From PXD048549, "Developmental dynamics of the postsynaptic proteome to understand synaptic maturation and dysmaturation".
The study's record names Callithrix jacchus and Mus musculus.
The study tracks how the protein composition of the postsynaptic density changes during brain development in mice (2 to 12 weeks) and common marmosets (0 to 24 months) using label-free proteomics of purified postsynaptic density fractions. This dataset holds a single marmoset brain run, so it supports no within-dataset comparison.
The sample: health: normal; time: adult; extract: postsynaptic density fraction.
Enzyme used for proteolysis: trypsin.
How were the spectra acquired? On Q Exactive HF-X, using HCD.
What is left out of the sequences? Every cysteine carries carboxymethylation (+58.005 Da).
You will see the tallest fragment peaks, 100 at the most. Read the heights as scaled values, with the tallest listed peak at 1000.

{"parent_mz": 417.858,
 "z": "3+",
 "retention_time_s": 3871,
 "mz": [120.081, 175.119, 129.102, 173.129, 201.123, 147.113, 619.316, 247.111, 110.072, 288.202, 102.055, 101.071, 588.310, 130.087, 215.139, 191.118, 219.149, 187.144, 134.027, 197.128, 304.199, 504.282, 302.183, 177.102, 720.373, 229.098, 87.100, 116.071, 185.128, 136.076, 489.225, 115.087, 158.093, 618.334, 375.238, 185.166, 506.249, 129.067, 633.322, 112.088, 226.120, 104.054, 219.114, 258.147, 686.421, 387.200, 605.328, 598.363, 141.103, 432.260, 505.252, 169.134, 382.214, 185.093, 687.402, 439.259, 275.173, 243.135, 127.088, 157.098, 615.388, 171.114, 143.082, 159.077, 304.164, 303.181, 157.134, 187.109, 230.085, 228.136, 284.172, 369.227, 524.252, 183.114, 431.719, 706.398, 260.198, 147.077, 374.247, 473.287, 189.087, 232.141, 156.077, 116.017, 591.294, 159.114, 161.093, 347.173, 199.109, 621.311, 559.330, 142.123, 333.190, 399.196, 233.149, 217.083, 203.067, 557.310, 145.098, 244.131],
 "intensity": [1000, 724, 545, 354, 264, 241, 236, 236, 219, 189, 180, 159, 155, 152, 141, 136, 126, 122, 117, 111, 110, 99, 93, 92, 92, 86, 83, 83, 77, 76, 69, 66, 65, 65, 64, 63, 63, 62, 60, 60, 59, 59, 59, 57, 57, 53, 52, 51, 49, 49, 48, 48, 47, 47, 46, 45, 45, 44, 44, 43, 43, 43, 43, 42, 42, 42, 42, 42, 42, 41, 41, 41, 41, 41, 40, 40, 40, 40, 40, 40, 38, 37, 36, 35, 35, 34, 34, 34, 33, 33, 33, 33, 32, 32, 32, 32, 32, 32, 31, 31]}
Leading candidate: CLDDKDESIR
Certainty: secure
Could also be: none
Modified residues: only the fixed ones
Chemical formula: C49H82N14O22S
Matched intensity: 22%
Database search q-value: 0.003
Order not fixed by the main ion series: C1-L2, D4-K5
Fragment matches:
y1 175.119
y5 619.316
a2 247.111
y2 288.202
immonium E 102.055
a1 134.027
y4 504.282
y8²⁺ 489.225
y1-NH3 158.093
y3 375.238
immonium R-NH3 112.088
y7²⁺ 431.719
y4-NH3²⁺ 244.131